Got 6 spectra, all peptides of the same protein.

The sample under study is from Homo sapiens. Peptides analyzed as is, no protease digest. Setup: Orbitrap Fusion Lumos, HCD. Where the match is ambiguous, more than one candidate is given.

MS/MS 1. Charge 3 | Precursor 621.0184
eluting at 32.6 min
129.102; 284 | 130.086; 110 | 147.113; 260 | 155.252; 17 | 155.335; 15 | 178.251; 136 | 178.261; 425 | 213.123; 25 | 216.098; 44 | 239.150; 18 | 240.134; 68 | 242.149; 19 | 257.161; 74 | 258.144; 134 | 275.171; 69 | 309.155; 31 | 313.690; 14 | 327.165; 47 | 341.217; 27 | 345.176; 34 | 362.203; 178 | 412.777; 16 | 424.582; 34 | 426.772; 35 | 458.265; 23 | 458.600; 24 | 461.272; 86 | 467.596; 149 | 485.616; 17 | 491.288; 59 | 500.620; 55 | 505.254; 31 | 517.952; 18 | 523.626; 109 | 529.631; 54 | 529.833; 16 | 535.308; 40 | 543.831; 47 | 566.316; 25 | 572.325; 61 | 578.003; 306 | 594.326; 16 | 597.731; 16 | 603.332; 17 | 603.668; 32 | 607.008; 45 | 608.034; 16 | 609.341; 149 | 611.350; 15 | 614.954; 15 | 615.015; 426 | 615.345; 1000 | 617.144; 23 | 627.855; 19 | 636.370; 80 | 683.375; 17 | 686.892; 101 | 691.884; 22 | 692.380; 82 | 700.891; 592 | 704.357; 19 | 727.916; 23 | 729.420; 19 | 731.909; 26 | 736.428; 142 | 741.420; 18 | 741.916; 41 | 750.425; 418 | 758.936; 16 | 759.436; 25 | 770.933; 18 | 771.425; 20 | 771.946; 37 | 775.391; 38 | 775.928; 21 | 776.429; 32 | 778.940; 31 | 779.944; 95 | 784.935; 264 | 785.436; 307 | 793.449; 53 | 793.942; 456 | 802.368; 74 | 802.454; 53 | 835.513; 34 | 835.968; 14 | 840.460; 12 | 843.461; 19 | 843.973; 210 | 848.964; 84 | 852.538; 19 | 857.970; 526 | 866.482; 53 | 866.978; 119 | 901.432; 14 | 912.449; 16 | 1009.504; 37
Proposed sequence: ELRARLLPHANEVSQK (99%)
Labelled peaks: 129.10 y1-H2O, 130.09 y1-NH3, 147.11 y1, 216.10 SQ internal, 257.16 y2-H2O, 258.14 y2-NH3, 275.17 y2, 313.69 b5 2+, 345.18 y3-NH3, 362.20 y3, 426.77 b7 2+, 461.27 y4, 505.25 y9 2+, 543.83 b9 2+, 578.00 y15 3+, 609.34 b5-NH3, 615.02 p-H2O 3+, 615.35 p-NH3 3+, 627.86 b11-NH3 2+, 636.37 b11 2+, 691.88 b12-H2O 2+, 692.38 b12-NH3 2+, 700.89 b12 2+, 704.36 y6, 731.91 y13 2+, 741.42 b13-H2O 2+, 741.92 b13-NH3 2+, 750.43 b13 2+, 775.39 y7, 784.94 b14-H2O 2+, 785.44 b14-H2O 2+ M+1, 793.94 b14 2+, 835.51 b7-NH3, 848.96 b15-H2O 2+, 852.54 b7, 857.97 b15 2+, 912.45 y8, 1009.50 y9

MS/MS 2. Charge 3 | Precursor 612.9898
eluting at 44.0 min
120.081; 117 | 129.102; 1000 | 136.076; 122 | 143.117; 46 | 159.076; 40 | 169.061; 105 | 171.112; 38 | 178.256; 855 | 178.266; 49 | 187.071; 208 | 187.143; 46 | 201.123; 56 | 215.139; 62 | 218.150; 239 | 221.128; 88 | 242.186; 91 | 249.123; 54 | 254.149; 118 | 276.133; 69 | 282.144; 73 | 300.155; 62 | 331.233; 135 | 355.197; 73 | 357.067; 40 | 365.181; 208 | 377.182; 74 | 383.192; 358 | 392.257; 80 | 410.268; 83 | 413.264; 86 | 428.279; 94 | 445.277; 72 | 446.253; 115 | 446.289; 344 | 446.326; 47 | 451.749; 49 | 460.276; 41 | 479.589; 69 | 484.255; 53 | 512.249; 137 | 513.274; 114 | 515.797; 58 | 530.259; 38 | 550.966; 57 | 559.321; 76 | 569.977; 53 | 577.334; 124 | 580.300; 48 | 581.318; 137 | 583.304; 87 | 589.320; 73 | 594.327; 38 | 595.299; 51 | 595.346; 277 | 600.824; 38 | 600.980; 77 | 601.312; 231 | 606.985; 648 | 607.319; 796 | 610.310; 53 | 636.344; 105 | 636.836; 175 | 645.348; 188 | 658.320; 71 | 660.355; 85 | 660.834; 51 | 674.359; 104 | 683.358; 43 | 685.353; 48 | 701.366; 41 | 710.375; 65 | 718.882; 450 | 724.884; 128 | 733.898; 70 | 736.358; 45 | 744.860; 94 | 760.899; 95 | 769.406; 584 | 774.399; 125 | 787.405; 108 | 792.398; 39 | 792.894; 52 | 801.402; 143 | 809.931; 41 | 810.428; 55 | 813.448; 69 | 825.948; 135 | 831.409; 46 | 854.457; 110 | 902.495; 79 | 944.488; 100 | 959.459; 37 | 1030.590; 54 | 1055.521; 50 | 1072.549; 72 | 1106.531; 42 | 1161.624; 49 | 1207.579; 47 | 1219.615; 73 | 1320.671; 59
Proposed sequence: EGLTFQMKKNAEELKA (99%)
Labelled peaks: 120.08 imm. F, 143.12 GL-CO internal, 159.08 a2, 169.06 b2-H2O, 171.11 GL internal, 187.07 b2, 187.14 LT-CO internal, 201.12 y2-NH3, 215.14 LT internal, 218.15 y2, 221.13 TF-CO internal, 242.19 LK internal, 249.12 TF internal, 276.13 FQ internal, 282.14 b3-H2O, 300.16 b3, 331.23 y3, 377.18 TFQ internal, 383.19 b4-H2O, 451.75 y8 2+, 460.28 y4, 513.27 y13 3+, 515.80 y9 2+, 530.26 b5-H2O, 550.97 y14 3+, 569.98 y15 3+, 580.30 b10-H2O 2+, 581.32 y10 2+, 589.32 y5, 606.99 p-H2O 3+, 607.32 p-H2O 3+ M+1, 636.34 y11-H2O 2+, 636.84 y11-NH3 2+, 645.35 y11 2+, 658.32 b6-H2O, 660.36 y6, 718.88 y12 2+, 744.86 b13-H2O 2+, 760.90 y13-NH3 2+, 769.41 y13 2+, 774.40 y7, 801.40 b14-H2O 2+, 825.95 y14 2+, 854.46 y15 2+, 902.50 y8, 1030.59 y9, 1161.62 y10

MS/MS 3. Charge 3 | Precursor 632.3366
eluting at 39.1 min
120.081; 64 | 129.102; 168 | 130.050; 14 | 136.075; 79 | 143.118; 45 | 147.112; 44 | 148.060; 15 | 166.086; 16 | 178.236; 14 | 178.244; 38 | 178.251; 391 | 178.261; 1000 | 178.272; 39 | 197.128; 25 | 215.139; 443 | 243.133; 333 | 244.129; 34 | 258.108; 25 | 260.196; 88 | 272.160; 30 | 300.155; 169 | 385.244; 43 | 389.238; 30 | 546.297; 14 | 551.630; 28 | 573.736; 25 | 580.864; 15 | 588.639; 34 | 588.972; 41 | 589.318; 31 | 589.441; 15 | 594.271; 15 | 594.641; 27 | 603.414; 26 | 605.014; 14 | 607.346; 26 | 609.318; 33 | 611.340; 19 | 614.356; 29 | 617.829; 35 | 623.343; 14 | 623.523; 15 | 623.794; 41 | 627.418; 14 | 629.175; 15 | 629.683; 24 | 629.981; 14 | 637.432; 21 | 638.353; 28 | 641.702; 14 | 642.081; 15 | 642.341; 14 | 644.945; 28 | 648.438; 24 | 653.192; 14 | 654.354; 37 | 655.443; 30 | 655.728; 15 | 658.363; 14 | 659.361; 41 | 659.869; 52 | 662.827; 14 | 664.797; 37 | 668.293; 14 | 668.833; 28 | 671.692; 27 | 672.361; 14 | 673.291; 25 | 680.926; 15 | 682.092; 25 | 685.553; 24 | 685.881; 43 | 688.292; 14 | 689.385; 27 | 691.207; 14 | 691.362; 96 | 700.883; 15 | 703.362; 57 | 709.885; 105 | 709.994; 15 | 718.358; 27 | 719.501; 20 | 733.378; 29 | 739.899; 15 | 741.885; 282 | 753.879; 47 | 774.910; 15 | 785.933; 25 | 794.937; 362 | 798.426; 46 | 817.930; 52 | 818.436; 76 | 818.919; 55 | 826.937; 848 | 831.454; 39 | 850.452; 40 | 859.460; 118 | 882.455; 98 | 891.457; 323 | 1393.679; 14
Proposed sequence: LEGLTFQM(ox)KKNAEELK (99%)
Labelled peaks: 120.08 imm. F, 129.10 y1-H2O, 147.11 y1, 215.14 a2, 243.13 b2, 260.20 y2, 272.16 a3, 300.16 b3, 389.24 y3, 551.63 y14 3+, 589.32 y5, 594.64 y15 3+, 609.32 y10-NH3 2+, 617.83 y10 2+, 659.36 y11-CH4SO 2+, 659.87 y11-CH4SO 2+ M+1, 691.36 y11 2+, 703.36 y6, 709.89 y12-CH4SO 2+, 741.89 y12 2+, 753.88 b13 2+, 794.94 y14-CH4SO 2+, 798.43 y13 2+, 817.93 y14-H2O 2+, 818.44 y14-H2O 2+ M+1, 826.94 y14 2+, 831.45 y7, 859.46 y15-CH4SO 2+, 882.46 y15-H2O 2+, 891.46 y15 2+

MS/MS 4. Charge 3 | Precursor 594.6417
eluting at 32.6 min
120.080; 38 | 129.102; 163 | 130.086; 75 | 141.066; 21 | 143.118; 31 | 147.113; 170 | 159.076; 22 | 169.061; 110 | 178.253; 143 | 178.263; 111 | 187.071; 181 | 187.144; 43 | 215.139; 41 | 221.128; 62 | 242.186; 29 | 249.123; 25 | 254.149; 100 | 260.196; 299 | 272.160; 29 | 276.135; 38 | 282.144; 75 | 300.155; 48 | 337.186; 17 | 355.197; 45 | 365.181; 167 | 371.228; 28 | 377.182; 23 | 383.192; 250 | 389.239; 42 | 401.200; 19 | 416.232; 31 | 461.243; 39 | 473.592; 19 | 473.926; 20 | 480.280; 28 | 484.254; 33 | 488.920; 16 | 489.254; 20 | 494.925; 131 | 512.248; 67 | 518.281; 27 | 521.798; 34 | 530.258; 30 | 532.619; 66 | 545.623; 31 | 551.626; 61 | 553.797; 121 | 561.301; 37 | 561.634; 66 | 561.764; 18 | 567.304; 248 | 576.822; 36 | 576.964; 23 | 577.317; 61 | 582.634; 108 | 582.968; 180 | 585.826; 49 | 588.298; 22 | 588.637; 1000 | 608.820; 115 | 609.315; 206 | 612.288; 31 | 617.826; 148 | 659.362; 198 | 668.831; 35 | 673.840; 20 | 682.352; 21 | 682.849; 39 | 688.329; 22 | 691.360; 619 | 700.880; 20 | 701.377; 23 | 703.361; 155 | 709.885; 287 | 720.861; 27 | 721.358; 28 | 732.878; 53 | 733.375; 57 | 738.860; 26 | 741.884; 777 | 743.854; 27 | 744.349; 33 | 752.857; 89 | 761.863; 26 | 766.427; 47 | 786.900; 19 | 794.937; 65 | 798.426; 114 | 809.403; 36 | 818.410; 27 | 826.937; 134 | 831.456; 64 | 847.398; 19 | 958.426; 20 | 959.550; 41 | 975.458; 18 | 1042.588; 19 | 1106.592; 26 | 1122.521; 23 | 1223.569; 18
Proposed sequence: EGLTFQM(ox)KKNAEELK (99%)
Labelled peaks: 120.08 imm. F, 129.10 y1-H2O, 130.09 y1-NH3, 147.11 y1, 159.08 a2, 169.06 b2-H2O, 187.07 b2, 187.14 LT-CO internal, 215.14 LT internal, 221.13 TF-CO internal, 242.19 y2-H2O, 249.12 TF internal, 260.20 y2, 272.16 a3, 276.14 FQ internal, 282.14 b3-H2O, 300.16 b3, 371.23 y3-H2O, 377.18 TFQ internal, 383.19 b4-H2O, 389.24 y3, 401.20 b4, 416.23 y7 2+, 480.28 y8 2+, 494.93 y12 3+, 518.28 y4, 521.80 y9-CH4SO 2+, 530.26 b5-H2O, 532.62 y13 3+, 551.63 y14 3+, 553.80 y9 2+, 585.83 y10-CH4SO 2+, 588.30 b10-H2O 2+, 588.64 p-H2O 3+, 608.82 y10-H2O 2+, 609.32 y10-NH3 2+, 617.83 y10 2+, 659.36 y11-CH4SO 2+, 682.35 y11-H2O 2+, 682.85 y11-NH3 2+, 691.36 y11 2+, 703.36 y6, 709.89 y12-CH4SO 2+, 732.88 y12-H2O 2+, 733.38 y12-NH3 2+, 741.88 y12 2+, 752.86 b13-H2O 2+, 761.86 b13 2+, 766.43 y13-CH4SO 2+, 794.94 y14-CH4SO 2+, 798.43 y13 2+, 809.40 b14-H2O 2+, 818.41 b14 2+, 826.94 y14 2+, 831.46 y7, 959.55 y8, 1042.59 y9-CH4SO, 1106.59 y9

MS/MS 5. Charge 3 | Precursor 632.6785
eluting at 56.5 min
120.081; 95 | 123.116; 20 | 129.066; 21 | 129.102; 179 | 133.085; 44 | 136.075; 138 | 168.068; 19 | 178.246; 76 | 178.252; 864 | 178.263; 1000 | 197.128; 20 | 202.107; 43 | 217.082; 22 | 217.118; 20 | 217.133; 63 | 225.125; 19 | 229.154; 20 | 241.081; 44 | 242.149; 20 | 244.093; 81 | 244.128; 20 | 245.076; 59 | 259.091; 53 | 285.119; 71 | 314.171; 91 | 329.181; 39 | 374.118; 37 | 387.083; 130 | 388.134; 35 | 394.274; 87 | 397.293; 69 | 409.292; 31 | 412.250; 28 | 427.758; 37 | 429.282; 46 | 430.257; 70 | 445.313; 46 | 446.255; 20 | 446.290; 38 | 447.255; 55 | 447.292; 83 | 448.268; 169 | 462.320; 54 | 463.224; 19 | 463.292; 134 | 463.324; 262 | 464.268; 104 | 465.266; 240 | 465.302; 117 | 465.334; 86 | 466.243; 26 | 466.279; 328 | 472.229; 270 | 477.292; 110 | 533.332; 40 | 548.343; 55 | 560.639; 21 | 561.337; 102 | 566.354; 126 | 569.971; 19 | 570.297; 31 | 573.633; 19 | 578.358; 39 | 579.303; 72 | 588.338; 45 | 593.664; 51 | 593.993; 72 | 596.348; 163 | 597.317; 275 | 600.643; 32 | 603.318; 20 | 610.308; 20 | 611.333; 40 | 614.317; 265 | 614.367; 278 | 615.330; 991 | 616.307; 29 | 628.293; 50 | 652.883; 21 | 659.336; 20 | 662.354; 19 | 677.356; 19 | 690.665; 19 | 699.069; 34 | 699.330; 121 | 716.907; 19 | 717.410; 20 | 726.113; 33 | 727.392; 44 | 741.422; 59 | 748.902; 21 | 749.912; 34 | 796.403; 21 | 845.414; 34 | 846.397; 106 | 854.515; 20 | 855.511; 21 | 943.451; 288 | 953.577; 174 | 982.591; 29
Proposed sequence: AGDLQKKLVPFATELHE (99%)
Labelled peaks: 120.08 imm. F, 129.07 b2, 244.09 b3, 285.12 y2, 427.76 b8 2+, 463.22 y8-H2O 2+, 472.23 y8 2+, 477.29 b9 2+, 628.29 y5, 699.33 y6, 741.42 b7, 749.91 b14 2+, 846.40 y7, 854.52 b8, 855.51 b8 M+1, 943.45 y8, 953.58 b9

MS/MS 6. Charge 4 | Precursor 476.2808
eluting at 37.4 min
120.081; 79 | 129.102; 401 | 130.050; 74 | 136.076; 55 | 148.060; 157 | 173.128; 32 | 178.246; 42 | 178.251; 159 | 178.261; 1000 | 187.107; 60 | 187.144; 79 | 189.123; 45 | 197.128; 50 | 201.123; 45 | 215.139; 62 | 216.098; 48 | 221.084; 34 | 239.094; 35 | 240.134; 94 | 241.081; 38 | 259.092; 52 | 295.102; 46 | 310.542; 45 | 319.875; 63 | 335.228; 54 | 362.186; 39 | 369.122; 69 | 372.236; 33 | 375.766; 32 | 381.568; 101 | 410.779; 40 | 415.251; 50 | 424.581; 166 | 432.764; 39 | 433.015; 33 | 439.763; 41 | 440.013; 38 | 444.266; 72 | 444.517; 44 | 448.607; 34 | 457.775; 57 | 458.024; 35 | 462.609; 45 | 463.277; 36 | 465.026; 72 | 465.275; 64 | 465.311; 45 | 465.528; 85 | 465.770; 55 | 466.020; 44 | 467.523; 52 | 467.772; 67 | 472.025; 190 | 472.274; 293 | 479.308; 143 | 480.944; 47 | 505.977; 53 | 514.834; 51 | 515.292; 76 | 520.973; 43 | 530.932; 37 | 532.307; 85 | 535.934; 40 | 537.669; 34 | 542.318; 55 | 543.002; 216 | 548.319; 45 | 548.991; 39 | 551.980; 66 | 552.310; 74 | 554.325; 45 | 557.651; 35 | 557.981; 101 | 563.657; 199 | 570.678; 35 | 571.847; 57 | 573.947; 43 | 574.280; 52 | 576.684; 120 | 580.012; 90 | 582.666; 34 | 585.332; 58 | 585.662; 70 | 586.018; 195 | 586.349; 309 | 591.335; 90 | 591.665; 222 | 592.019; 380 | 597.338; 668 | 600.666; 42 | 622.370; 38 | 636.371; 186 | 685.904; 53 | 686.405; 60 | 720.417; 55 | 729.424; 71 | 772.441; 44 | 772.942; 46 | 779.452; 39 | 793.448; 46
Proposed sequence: LRARLLPHANEVSQKIG (99%)
Labelled peaks: 189.12 y2, 319.88 b8 3+, 381.57 b10 3+, 410.78 b7 2+, 424.58 b11 3+, 472.03 p-NH3 4+, 472.27 p-NH3 4+ M+1, 479.31 b8 2+, 532.31 y5, 571.85 b10 2+, 636.37 b11 2+, 685.90 b12 2+, 686.41 b12 2+ M+1, 720.42 b13-H2O 2+, 729.42 b13 2+, 772.44 y14-H2O 2+, 772.94 y14-H2O 2+ M+1, 793.45 b14 2+

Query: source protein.
Apolipoprotein A-IV (APOA4, P06727).

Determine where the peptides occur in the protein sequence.
AGDLQKKLVPFATELHE (73-89), ELRARLLPHANEVSQK (108-123), LRARLLPHANEVSQKIG (109-125), LEGLTFQMKKNAEELK (238-253), EGLTFQMKKNAEELK (239-253), EGLTFQMKKNAEELKA (239-254).

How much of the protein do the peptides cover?
In residues: 52 of 396, or 13%.